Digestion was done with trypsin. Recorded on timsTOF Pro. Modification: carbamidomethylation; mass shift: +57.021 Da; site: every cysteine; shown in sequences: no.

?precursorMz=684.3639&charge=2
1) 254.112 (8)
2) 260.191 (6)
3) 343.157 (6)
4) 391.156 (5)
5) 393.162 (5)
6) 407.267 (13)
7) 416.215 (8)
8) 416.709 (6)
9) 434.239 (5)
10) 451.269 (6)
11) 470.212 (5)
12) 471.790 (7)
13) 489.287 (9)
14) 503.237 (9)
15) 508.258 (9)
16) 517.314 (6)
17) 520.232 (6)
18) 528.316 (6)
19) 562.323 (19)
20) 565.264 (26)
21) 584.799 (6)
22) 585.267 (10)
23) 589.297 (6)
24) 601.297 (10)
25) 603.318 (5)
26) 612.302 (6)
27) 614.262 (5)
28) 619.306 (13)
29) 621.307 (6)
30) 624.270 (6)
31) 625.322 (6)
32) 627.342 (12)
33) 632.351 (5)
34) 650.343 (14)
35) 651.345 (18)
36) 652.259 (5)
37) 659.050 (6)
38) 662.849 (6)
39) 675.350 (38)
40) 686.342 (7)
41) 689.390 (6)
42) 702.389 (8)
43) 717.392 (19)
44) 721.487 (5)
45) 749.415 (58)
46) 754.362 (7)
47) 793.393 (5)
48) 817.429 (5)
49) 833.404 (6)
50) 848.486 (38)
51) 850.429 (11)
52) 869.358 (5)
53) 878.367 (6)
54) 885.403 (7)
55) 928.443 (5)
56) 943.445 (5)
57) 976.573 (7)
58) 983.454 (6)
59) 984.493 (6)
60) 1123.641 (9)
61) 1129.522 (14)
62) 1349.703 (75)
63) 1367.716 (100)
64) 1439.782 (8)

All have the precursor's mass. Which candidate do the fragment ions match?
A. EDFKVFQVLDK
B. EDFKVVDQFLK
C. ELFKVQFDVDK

Candidate B: EDFKVVDQFLK. The matched b and y ions number 7 for A, 10 for B and 1 for C.

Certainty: very strong
Interpreted peaks: 1367.716: precursor | 749.415: y6 | 848.486: y7 | 675.350: precursor-H2O^2+ | 562.323: y9^2+ | 650.343: y5 | 407.267: y3 | 619.306: b5 | 601.297: b5-H2O | 1123.641: y9 | 976.573: y8 | 520.232: b4 | 343.157: int(VDQ) | 833.404: b7 | 260.191: y2 | 517.314: y4-H2O | 632.351: y5-H2O | 391.156: int(DQF) | 943.445: b8-H2O